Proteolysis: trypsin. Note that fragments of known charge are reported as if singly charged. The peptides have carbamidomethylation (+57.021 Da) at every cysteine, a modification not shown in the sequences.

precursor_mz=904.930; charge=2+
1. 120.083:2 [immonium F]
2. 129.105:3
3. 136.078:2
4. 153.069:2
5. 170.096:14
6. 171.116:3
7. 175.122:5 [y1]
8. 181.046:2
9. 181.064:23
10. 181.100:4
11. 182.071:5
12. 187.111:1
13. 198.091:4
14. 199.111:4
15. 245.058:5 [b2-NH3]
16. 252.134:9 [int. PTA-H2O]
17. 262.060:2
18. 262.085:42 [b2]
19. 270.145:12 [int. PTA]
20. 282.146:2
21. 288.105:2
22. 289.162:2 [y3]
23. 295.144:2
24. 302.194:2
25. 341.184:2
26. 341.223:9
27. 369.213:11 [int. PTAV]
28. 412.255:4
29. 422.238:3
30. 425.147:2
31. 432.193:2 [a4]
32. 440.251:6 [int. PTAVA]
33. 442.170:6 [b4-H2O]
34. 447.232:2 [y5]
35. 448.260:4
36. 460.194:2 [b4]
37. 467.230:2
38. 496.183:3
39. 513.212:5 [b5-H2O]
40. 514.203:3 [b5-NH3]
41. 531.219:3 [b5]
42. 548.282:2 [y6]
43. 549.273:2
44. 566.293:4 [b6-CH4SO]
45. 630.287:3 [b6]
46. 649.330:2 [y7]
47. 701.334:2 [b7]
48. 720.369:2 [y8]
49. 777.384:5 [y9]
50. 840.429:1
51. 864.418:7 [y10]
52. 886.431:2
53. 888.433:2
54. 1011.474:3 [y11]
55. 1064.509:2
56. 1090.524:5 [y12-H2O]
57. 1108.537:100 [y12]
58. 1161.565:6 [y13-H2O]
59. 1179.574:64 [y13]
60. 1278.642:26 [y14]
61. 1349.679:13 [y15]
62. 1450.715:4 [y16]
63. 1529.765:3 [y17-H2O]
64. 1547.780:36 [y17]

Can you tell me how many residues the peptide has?
The peptide is 19 residues long.

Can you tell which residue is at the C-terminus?
R (arginine).

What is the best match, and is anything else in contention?
NM(+15.99)PTAVAPFSGATTGTGGR
Conf.: secure
Lower-ranked matches: n/a